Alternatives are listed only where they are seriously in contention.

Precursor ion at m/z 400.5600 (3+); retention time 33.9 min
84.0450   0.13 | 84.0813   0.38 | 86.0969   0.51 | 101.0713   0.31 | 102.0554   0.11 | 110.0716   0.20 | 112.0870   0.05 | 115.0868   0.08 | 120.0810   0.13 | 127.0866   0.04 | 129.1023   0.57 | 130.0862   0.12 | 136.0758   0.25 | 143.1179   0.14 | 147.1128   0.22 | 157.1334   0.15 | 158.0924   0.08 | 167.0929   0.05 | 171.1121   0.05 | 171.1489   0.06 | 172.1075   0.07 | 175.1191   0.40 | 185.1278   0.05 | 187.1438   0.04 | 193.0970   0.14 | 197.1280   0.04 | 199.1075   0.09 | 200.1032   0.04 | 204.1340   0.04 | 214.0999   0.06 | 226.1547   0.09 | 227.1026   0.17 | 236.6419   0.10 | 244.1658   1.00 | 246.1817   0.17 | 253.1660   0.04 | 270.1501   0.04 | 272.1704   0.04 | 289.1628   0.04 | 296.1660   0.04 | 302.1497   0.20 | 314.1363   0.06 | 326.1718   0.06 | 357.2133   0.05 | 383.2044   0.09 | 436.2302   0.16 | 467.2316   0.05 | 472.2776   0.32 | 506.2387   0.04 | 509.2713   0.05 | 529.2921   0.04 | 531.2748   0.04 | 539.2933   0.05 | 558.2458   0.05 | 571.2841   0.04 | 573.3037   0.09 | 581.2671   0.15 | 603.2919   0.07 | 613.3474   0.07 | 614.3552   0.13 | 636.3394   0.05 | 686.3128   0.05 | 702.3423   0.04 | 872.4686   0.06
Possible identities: {"(+57.02)-AAKPTTTPEVK": "likely"}
Precursor neutral mass: 1198.658 Da
Labelled peaks: 84.0450: immonium E-H2O, 84.0813: immonium K-NH3, 101.0713: a1, 102.0554: immonium E, 129.1023: y1-H2O, 130.0862: y1-NH3, 147.1128: y1, 172.1075: a2, 200.1032: b2, 236.6419: y4 2+, 246.1817: y2, 357.2133: y3-H2O, 472.2776: y4, 509.2713: b5-NH3, 872.4686: y8

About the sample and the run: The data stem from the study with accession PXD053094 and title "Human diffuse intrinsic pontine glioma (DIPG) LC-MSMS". Derived from Homo sapiens. Sample details: material: anti-Flag immunoprecipitate from whole-cell lysate; extract: Flag affinity pull-down, SDS-PAGE gel bands. Proteins were cut into peptides with trypsin. Acquisition details: instrument Q Exactive HF, fragmentation HCD.